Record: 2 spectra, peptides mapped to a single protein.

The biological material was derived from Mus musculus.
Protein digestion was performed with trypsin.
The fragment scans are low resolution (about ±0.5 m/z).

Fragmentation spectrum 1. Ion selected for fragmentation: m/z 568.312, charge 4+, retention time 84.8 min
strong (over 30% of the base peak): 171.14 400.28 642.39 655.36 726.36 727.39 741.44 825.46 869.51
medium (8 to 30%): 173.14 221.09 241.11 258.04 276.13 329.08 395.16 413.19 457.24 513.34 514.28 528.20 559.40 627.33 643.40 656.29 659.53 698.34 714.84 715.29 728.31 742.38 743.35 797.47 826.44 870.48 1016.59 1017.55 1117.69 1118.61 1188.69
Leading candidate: VVNRADAVQEATFQVELPRK
Confidence in the match: confident
Interpreted peaks: 726.36 is b7; 741.44 is y6; 727.39 is b7 13C; 655.36 is b6; 642.39 is y5; 400.28 is y3; 825.46 is b8; 869.51 is y7; 171.14 is a2; 656.29 is b6 13C; 742.38 is y6 13C; 513.34 is y4; 643.40 is y5 13C; 870.48 is y7 13C; 627.33 is a6; 826.44 is b8 13C; 1016.59 is y8; 797.47 is a8; 659.53 is y11^2; 1017.55 is y8 13C; 559.40 is y9^2; 413.19 is b8^2; 1117.69 is y9; 1188.69 is y10; 714.84 is y12-NH3^2 or y12-H2O^2; 1118.61 is y9 13C; 698.34 is a7

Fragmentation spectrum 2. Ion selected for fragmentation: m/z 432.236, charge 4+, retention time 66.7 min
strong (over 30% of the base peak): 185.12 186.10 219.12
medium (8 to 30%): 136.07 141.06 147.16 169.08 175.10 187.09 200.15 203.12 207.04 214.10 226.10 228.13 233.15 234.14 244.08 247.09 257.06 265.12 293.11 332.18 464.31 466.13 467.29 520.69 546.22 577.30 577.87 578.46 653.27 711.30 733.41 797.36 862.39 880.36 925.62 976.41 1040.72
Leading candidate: NVIFVIDKSGSM[Oxidation]SGKK
Confidence in the match: confident
Interpreted peaks: 186.10 is a2; 797.36 is y8; 147.16 is y1; 214.10 is b2; 520.69 is y10^2; 577.30 is y11^2; 653.27 is y6; 925.62 is y9; 332.18 is y3

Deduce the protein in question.
Inter alpha-trypsin inhibitor, heavy chain 4 (Itih4, A6X935).

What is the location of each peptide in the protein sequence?
VVNRADAVQEATFQVELPRK (57-76), NVIFVIDKSGSMSGKK (274-289).

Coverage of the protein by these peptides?
Coverage 4% (36/942 residues).